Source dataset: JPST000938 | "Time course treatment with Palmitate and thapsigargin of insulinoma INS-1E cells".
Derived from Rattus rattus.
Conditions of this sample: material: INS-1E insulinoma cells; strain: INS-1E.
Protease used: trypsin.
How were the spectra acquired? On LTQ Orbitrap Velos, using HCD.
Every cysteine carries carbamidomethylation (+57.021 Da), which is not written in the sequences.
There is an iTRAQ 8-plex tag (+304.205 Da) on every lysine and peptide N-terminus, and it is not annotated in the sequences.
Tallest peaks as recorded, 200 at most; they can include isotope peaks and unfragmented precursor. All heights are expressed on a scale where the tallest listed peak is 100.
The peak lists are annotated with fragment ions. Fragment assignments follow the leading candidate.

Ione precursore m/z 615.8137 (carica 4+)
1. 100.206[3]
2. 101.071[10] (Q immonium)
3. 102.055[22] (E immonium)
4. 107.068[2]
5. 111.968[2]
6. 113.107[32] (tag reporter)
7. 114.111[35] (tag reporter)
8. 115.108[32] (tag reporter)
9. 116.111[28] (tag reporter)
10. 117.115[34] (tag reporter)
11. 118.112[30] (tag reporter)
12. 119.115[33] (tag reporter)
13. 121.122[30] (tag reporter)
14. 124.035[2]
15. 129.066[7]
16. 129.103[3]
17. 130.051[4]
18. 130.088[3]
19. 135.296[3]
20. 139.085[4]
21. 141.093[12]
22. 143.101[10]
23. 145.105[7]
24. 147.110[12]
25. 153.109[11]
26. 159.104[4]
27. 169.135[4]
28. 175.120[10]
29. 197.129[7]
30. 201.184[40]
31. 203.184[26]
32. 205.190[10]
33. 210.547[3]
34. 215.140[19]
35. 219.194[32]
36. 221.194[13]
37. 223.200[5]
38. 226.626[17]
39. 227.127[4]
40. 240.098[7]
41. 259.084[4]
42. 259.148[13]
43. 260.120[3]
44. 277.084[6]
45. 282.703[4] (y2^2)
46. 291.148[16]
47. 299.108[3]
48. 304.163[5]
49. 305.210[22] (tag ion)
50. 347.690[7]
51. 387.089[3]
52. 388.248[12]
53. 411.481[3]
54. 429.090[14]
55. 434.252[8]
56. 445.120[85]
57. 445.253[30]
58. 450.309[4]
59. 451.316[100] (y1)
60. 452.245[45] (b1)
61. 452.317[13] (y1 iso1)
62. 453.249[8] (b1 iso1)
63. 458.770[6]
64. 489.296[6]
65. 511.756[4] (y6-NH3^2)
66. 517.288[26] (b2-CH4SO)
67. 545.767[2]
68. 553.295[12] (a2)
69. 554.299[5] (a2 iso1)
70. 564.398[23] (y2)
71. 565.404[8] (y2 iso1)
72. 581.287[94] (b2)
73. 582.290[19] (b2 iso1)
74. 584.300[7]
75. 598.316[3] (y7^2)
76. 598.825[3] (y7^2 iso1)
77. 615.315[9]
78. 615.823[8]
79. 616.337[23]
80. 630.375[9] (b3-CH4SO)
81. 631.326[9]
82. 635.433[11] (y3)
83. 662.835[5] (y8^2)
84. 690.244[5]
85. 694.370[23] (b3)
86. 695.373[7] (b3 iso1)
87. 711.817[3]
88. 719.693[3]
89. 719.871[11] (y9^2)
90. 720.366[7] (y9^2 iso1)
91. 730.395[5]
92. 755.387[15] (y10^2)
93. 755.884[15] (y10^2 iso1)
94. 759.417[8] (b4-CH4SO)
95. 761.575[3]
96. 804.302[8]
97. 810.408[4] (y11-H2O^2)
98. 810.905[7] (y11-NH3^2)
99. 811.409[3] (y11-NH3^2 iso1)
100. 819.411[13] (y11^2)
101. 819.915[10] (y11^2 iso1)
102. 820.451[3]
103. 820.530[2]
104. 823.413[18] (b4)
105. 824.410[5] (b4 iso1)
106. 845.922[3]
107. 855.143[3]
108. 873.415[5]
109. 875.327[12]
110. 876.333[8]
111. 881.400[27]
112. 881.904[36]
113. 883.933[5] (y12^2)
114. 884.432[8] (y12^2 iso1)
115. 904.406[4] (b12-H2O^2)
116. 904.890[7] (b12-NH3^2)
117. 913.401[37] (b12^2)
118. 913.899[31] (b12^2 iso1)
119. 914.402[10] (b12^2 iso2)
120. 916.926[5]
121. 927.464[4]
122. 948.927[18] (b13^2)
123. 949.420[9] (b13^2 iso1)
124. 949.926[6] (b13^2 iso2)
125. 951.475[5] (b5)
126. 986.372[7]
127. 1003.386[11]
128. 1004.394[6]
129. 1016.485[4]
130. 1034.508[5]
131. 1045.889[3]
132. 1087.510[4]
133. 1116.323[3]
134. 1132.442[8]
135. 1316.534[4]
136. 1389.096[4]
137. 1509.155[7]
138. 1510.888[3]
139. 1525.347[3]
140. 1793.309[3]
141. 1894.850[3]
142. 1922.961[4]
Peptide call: M[Oxidation]ELEQANERECDALK [almost certain, 99%]
Calculated mass: 2459.2246 Da
Precursor error: +0.5 ppm
Intensity explained: 56%
Bond coverage: 11 of 14
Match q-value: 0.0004
Precursor neutral mass: 2459.226 Da